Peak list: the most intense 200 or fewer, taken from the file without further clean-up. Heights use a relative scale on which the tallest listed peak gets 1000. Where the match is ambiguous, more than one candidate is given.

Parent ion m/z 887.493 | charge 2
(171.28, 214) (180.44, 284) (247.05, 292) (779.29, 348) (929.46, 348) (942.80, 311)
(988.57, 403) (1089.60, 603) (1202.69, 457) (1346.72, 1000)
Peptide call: LSGAVGSLTAMDLGAVAIK
How sure: about even
Other contenders: none in contention
Labelled peaks: 1346.72 = y14; 1089.60 = y11; 1202.69 = y12; 988.57 = y10

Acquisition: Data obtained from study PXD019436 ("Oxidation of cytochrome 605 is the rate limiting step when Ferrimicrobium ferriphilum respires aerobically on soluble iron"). The specimen is from Ferrimicrobium acidiphilum DSM 19497. Conditions of this sample: strain: DSM 19497; material: cells. Cleaved with trypsin. The spectra come from Orbitrap Fusion, and fragmentation was by HCD.